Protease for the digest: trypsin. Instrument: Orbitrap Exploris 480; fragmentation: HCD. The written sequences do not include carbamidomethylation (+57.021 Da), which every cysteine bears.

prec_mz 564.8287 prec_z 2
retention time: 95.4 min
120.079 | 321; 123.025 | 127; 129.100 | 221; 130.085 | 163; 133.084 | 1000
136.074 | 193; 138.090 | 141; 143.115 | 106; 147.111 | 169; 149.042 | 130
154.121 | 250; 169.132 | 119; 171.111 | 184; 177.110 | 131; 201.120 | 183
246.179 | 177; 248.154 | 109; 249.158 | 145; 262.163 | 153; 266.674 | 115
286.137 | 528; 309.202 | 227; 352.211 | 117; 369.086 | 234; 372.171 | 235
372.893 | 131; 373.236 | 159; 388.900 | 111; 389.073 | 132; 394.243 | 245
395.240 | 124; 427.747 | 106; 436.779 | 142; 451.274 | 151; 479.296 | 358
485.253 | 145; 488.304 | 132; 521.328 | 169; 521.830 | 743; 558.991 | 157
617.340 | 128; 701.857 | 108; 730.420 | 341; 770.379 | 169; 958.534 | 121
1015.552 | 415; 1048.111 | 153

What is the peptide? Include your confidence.
IGDIIEELVK
Confidence in the match: 99%

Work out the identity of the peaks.
y1-H2O	129.100
y1-NH3	130.085
a2	143.115
y1	147.111
b2	171.111
y2	246.179
b3	286.137
internal IEE	372.171
internal IIEE	485.253
y4	488.304
y5	617.340
y6	730.420
b7	770.379
y8	958.534
y9	1015.552

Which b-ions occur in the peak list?
b2, b3 and b7.

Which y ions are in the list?
y1, y2, y4, y5, y6, y8 and y9.

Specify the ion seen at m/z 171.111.
m/z 171.111 is b2: the first 2 residues (IG), charge 1+.

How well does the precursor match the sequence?
Calculated m/z 564.8292 implies an error of -0.8 ppm.